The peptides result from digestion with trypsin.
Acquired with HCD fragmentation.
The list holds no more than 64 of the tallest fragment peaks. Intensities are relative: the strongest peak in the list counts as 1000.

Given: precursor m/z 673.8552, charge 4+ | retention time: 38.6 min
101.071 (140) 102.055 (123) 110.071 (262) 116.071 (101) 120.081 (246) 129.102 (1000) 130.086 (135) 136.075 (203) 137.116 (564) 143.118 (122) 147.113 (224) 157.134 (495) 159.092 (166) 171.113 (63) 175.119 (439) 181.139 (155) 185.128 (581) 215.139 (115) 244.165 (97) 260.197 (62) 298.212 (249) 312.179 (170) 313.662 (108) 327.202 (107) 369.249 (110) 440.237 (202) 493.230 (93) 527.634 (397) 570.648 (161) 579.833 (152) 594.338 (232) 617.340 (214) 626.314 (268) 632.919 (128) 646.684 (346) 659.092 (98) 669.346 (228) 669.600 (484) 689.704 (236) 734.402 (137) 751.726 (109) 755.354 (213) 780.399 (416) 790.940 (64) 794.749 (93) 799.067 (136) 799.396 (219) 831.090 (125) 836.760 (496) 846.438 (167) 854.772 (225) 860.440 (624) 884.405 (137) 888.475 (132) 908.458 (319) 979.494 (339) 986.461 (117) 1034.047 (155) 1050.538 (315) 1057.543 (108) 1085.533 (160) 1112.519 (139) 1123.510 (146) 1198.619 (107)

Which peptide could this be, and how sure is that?
IALLEEARRRKEDEVEEWQHR (confidence 0.99)

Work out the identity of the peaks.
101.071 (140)[Q immonium] 102.055 (123)[E immonium] 110.071 (262)[H immonium] 116.071 (101)[?] 120.081 (246)[?] 129.102 (1000)[?] 130.086 (135)[?] 136.075 (203)[?] 137.116 (564)[?] 143.118 (122)[?] 147.113 (224)[?] 157.134 (495)[a2] 159.092 (166)[W immonium] 171.113 (63)[?] 175.119 (439)[y1] 181.139 (155)[?] 185.128 (581)[b2] 215.139 (115)[?] 244.165 (97)[?] 260.197 (62)[?] 298.212 (249)[b3] 312.179 (170)[y2] 313.662 (108)[y4++] 327.202 (107)[?] 369.249 (110)[?] 440.237 (202)[y3] 493.230 (93)[?] 527.634 (397)[b13+++] 570.648 (161)[b14+++] 579.833 (152)[?] 594.338 (232)[?] 617.340 (214)[?] 626.314 (268)[y4] 632.919 (128)[?] 646.684 (346)[b16+++] 659.092 (98)[?] 669.346 (228)[parent-H2O++++] 669.600 (484)[parent-NH3++++] 689.704 (236)[b17+++] 734.402 (137)[?] 751.726 (109)[b18+++] 755.354 (213)[y5] 780.399 (416)[?] 790.940 (64)[b13++] 794.749 (93)[?] 799.067 (136)[y18+++] 799.396 (219)[y18+++ M+1] 831.090 (125)[?] 836.760 (496)[y19+++] 846.438 (167)[?] 854.772 (225)[?] 860.440 (624)[y20+++] 884.405 (137)[y6] 888.475 (132)[?] 908.458 (319)[?] 979.494 (339)[?] 986.461 (117)[?] 1034.047 (155)[b17++] 1050.538 (315)[?] 1057.543 (108)[?] 1085.533 (160)[?] 1112.519 (139)[y8] 1123.510 (146)[?] 1198.619 (107)[?]